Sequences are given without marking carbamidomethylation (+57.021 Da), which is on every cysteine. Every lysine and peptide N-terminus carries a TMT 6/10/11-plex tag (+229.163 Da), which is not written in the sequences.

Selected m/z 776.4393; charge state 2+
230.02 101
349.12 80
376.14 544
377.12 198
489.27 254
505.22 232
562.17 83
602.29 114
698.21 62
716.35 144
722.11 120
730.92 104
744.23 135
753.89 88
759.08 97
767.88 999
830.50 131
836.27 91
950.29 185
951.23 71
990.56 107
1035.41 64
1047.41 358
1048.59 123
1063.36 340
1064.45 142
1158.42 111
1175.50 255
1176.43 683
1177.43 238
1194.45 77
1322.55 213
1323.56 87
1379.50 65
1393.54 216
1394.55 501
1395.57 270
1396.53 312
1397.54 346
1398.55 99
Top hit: FQGCNNLIK 0.99
Formula: C63[13C]8H116N16[15N]2O18S | Calculated mass: 1550.8645 Da | Cleavages seen: 8 of 8 | From protein: Actin-like protein ARP9 (ARP9, Q05123) | Protein's organism: Saccharomyces cerevisiae
Explained peaks:
349.12  a1
376.14  y1
377.12  b1
489.27  y2
505.22  b2
562.17  b3
602.29  y3
698.21  y4-H2O
716.35  y4
722.11  b4
830.50  y5
836.27  b5
950.29  b6
951.23  b6 isotope
990.56  y6
1035.41  a7
1047.41  y7
1048.59  y7 isotope
1063.36  b7
1064.45  b7 isotope
1158.42  b8-H2O
1175.50  y8
1176.43  b8
1177.43  b8 isotope

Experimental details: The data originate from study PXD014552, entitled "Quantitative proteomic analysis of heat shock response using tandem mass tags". Biological source: Saccharomyces cerevisiae. The sample: run type: fraction series; method: TMT 2-plex, multinotch SPS-MS3, Orbitrap Fusion; fraction: fraction 3. Low-resolution MS/MS; allow 0.5 m/z on fragment masses.